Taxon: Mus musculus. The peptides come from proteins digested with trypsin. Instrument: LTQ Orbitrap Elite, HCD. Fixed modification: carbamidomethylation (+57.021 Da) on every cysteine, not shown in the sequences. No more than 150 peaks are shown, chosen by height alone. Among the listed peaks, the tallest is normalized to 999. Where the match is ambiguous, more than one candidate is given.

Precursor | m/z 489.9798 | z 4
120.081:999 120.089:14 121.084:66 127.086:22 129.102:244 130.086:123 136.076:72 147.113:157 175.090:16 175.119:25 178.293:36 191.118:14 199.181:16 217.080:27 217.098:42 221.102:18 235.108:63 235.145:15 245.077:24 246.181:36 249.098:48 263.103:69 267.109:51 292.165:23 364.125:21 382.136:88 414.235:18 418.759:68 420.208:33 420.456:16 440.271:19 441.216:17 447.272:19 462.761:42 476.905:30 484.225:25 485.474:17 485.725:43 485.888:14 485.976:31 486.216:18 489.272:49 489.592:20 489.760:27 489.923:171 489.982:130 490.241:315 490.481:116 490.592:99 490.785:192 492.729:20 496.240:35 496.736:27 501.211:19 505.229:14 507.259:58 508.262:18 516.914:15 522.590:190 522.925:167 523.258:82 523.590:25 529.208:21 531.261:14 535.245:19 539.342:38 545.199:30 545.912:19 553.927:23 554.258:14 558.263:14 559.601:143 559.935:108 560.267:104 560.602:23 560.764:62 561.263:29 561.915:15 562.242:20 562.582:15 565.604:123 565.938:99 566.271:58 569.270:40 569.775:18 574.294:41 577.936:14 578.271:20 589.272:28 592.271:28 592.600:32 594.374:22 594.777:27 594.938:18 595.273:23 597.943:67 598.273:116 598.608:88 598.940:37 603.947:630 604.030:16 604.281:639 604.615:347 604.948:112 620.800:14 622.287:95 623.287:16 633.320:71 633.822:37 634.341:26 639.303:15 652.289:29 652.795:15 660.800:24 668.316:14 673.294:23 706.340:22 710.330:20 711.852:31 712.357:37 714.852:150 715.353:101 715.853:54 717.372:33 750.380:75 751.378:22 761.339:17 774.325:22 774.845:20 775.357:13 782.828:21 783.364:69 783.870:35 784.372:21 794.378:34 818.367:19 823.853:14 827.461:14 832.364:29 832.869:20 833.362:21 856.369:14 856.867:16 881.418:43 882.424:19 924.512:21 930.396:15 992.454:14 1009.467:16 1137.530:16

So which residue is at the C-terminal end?
Lysine, i.e. K.

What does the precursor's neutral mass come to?
Taking the proton mass 1.00728 off the m/z and then multiplying by 4 gives 1955.890 Da.

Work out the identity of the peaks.
120.081 is F immonium, 121.084 is F immonium M+1, 129.102 is y1-18, 130.086 is y1-17, 136.076 is Y immonium, 147.113 is y1, 217.080 is DE-28 internal, 235.108 is a2, 245.077 is DE internal, 246.181 is y2, 249.098 is EH-18 internal, 263.103 is b2, 267.109 is EH internal, 292.165 is YK internal, 364.125 is DEH-18 internal, 382.136 is DEH internal, 441.216 is y7^2, 476.905 is y11^3, 485.474 is parent-18^4, 485.725 is parent-17^4, 485.976 is parent-17^4 M+1, 489.982 is parent^4, 496.240 is y8-18^2, 496.736 is y8-17^2, 501.211 is a4, 507.259 is y4, 508.262 is y4 M+1, 522.590 is y12^3, 522.925 is y12^3 M+1, 523.258 is y12^3 M+2, 523.590 is y12^3 M+3, 529.208 is b4, 545.199 is DEHY internal, 558.263 is EHYK internal, 565.604 is y13^3, 565.938 is y13^3 M+1, 566.271 is y13^3 M+2, 569.270 is y9^2, 569.775 is y9^2 M+1, 603.947 is y14^3, 604.281 is y14^3 M+1, 604.615 is y14^3 M+2, 604.948 is y14^3 M+3, 622.287 is y5, 623.287 is y5 M+1, 633.320 is y10^2, 633.822 is y10^2 M+1, 668.316 is b10^2, 706.340 is y11-17^2, 714.852 is y11^2, 715.353 is y11^2 M+1, 715.853 is y11^2 M+2, 750.380 is y6, 751.378 is y6 M+1, 856.369 is b13^2, 856.867 is b13^2 M+1, 881.418 is y7, 882.424 is y7 M+1, 992.454 is y8-17, 1137.530 is y9

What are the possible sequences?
{"FDEHYKQQMKDCTVK": "99%"}

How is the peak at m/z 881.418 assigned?
m/z 881.418: y7, the last 7 residues (MKDCTVK), charge 1+.